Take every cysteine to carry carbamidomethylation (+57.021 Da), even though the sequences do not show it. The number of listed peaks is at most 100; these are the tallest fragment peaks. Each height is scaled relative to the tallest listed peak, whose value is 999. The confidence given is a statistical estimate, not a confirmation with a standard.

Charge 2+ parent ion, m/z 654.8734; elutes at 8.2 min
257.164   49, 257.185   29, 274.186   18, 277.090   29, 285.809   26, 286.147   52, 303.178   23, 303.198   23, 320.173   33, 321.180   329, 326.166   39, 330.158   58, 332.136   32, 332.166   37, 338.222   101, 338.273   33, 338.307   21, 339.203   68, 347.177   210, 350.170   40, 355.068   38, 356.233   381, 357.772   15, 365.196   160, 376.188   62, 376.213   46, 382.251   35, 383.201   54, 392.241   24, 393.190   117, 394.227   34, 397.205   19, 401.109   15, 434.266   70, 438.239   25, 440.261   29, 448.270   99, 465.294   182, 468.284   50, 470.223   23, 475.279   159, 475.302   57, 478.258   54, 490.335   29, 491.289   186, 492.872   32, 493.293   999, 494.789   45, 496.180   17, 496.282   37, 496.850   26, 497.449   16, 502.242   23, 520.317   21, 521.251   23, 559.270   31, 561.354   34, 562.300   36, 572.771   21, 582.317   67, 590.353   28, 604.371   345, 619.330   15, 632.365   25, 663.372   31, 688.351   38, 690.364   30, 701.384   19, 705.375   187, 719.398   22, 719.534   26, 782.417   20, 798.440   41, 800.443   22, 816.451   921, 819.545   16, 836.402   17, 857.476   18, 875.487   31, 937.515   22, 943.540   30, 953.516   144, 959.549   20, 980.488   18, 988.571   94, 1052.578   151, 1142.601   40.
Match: KQVHPDIGISSK
Confidence: very high
Formula: C57H97N17O18
Calculated monoisotopic mass: 1307.7197 Da
Precursor mass error: +9.5 ppm
Intensity explained: 68%
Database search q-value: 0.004
Peptide ends: one end was not made by the enzyme
Residues the ladder does not order: K1-Q2, S10-K12
Matched peaks:
321.180	y3
434.266	y4
491.289	y5
604.371	y6
719.398	y7
816.451	y8
953.516	y9
1052.578	y10
257.164	b2
356.233	b3
493.293	b4
590.353	b5
705.375	b6
875.487	b8
438.239	b8++
988.571	b9
494.789	b9++
701.384	y7-H2O
798.440	y8-H2O
582.317	y11-NH3++
338.222	b3-H2O
339.203	b3-NH3
475.279	b4-H2O
688.351	b6-NH3
800.443	b7-H2O
857.476	b8-H2O
365.196	internal QVH
496.282	internal PDIGI

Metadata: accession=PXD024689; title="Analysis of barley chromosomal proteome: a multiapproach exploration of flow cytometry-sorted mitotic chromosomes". Source species: Hordeum vulgare. Sample conditions: strain: Morex. The protein sample was treated with trypsin for digestion. MS instrument: maXis.